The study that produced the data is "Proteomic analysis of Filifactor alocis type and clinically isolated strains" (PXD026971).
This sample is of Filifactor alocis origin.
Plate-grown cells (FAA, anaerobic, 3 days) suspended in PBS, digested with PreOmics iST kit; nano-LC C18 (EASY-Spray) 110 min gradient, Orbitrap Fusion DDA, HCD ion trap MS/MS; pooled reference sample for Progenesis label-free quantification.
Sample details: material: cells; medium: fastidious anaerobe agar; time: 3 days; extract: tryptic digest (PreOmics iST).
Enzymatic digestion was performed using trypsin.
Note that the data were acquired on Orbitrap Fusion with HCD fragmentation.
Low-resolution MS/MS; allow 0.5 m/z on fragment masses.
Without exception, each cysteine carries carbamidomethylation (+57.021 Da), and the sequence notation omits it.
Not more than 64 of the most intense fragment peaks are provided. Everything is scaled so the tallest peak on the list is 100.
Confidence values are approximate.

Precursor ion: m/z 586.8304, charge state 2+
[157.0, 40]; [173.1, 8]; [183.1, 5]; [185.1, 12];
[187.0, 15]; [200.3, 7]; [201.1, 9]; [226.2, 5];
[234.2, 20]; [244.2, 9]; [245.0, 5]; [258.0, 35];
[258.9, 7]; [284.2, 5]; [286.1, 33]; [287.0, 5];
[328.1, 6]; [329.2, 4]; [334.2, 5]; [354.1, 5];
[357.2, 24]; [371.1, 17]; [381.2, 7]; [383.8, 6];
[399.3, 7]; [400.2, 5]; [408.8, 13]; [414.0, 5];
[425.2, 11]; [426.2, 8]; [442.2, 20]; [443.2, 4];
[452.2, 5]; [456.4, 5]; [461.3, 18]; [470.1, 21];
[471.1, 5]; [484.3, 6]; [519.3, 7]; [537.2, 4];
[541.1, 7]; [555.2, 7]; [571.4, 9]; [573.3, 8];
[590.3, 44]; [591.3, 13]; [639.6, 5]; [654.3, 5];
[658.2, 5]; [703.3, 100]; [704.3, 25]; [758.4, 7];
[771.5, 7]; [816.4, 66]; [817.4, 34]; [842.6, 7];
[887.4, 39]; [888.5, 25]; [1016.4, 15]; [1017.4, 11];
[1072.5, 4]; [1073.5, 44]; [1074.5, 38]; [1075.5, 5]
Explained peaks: 157.0 b2; 234.2 y2; 258.0 a3; 286.1 b3; 357.2 b4; 408.8 y7^2+; 442.2 a5; 452.2 b5-18; 461.3 y4; 470.1 b5; 471.1 b5 M+1; 537.2 y10^2+; 590.3 y5; 591.3 y5 M+1; 703.3 y6; 704.3 y6 M+1; 816.4 y7; 817.4 y7 M+1; 887.4 y8; 888.5 y8 M+1; 1016.4 y9; 1017.4 y9 M+1; 1073.5 y10; 1074.5 y10 M+1
Candidate sequences:
1. VGEALIENLSK [99%]
Modifications: none; Theoretical neutral mass: 1171.6449 Da; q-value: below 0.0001; From protein: Trk system potassium uptake protein TrkA (trkA, D6GSY3); Neutral mass: 1171.646 Da; Order not fixed by the main ion series: N8-L9, S10-K11